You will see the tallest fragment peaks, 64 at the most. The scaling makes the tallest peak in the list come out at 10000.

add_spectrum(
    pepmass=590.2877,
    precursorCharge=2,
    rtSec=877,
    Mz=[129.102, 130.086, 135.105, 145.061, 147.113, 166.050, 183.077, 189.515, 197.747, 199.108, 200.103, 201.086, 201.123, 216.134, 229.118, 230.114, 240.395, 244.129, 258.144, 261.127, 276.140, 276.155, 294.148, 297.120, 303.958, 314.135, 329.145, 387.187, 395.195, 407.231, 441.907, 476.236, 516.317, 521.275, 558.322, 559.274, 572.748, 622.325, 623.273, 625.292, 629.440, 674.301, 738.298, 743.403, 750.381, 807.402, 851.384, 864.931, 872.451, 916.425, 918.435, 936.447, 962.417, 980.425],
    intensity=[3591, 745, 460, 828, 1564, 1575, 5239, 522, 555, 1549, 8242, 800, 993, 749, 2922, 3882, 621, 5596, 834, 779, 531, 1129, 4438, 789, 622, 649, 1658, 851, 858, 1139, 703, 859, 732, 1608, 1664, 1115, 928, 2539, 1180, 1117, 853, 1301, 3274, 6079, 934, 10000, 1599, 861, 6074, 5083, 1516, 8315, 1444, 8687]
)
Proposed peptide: SGVEGQTNIM[+15.9949]K
Conf.: high, 99%
Could also be: none in contention
PTMs: oxidation on M10; Molecular formula: C47H82N14O19S; Theoretical neutral mass: 1178.5601 Da; Intensity explained: 48%; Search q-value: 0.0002; Protein's organism: Candidatus Thiodictyon; Measured neutral mass: 1178.561 Da
Assignments: {"129.10": "y1-H2O", "130.09": "y1-NH3", "145.06": "b2", "147.11": "y1", "216.13": "a3", "244.13": "b3", "276.14": "y2-H2O", "294.15": "y2", "395.20": "y7-H2O++", "407.23": "y3", "521.28": "y4", "558.32": "y5-CH4SO", "622.33": "y5", "743.40": "y7-CH4SO", "750.38": "y6", "807.40": "y7", "872.45": "y8-CH4SO", "918.44": "y8-H2O", "936.45": "y8"}
Apparently also in the isolation window: AQELDM[+15.9949]AEEK (2+, m/z 590.26): b2 200.10, y2 276.16, b3 329.15, y4 476.24, y5 623.27, y6 738.30, y7 851.38, y8 980.43

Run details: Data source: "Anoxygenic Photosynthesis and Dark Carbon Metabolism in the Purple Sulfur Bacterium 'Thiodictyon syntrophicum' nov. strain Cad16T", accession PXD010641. The specimen is from Candidatus Thiodictyon syntrophicum str. Cad16. Sample details: strain: Cad16T; genome: GCA_002813775.1; material: cells from in situ dialysis bag culture; medium: autotrophic Pfennig's medium II; setting: Lake Cadagno chemocline, in situ. The digest was prepared with trypsin. Peptides were fragmented with HCD and the spectra were recorded on Q Exactive.